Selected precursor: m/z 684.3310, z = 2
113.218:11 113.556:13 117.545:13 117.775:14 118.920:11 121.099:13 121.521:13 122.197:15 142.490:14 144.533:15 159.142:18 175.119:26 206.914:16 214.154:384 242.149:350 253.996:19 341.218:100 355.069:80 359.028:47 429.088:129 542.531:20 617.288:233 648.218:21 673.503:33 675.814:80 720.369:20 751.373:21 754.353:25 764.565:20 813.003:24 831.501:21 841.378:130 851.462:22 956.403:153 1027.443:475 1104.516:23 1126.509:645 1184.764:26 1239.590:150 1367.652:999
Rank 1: [Carbamidomethyl]-ALVADSHPESER, 0.75
Matched peaks: {"y1": 175.119, "a2": 214.154, "b2": 242.149, "b3": 341.218, "y5": 617.288, "parent-NH3^2": 675.814, "b7": 751.373, "y6": 754.353, "y7": 841.378, "y8": 956.403, "y9": 1027.443, "y10": 1126.509, "y11": 1239.590, "parent": 1367.652}

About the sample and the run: Species of origin: Homo sapiens. Affinity purification-mass spectrometry of Twin-Strep-tagged PD-1 expressed in Jurkat T cells to define the PD-1 interactome after contact with Raji B cells, with or without PD-L1 and the superantigen SEE. Cells were lysed before or 2 and 5 min after contact, with untagged PD-1 Jurkat cells as specificity controls, in three biological replicates. The runs here are peak lists from data-dependent runs used for spectral library building. Experimental condition: strain: Jurkat T cells with Raji B cells; material: cell lysate; extract: Strep-Tactin affinity purification of PD-1 complexes. Cleaved with trypsin. Source instrument: Orbitrap Fusion Lumos. Where isotope peaks gave a fragment's charge, it was converted to its singly charged m/z.